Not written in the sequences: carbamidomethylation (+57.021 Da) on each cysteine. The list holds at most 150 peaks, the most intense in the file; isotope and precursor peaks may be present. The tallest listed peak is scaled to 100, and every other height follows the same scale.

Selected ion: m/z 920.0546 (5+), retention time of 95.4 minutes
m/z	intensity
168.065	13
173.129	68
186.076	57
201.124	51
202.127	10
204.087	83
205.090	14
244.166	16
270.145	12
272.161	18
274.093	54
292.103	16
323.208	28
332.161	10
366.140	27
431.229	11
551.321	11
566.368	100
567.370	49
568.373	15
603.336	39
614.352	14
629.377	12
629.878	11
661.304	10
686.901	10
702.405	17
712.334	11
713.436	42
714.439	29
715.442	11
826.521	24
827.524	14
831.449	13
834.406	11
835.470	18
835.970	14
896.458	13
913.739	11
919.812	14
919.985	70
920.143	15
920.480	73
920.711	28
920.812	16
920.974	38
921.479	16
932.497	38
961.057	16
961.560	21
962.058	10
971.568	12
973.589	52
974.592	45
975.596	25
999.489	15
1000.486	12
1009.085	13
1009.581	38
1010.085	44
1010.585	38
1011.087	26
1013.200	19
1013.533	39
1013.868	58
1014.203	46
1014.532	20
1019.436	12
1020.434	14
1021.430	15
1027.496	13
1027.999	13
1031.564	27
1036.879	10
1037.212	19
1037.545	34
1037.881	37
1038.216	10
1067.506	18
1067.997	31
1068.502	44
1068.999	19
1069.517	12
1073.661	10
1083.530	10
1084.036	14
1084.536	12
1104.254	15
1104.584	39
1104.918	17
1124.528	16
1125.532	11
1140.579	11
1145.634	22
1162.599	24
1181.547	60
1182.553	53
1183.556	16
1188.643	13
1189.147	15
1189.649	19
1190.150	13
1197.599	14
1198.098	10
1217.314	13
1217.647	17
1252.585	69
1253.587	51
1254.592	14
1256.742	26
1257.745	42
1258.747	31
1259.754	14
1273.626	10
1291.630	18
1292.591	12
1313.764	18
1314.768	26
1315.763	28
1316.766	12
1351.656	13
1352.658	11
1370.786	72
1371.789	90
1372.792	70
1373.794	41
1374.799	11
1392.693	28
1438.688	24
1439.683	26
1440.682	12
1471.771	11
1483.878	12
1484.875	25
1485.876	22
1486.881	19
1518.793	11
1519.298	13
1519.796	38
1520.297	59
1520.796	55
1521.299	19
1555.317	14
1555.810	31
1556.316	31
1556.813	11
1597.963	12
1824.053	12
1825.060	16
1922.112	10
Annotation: nothing assigned
Ranking: none found
Neutral mass: 4595.237 Da

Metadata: The origin of the sample is Homo sapiens. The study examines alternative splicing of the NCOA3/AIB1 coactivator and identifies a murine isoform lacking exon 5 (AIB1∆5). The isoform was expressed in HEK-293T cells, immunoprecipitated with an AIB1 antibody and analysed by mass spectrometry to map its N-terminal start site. Sample conditions: strain: HEK-293T; material: cells; genotype: transient overexpression of murine AIB1 exon 5 skipped isoform (AIB1∆5); time: 24 h after transfection; treatment: pull-down with anti-AIB1 antibody; extract: AIB1 immunoprecipitate. Enzyme used for proteolysis: trypsin. Data were collected with HCD fragmentation on Orbitrap Fusion Lumos.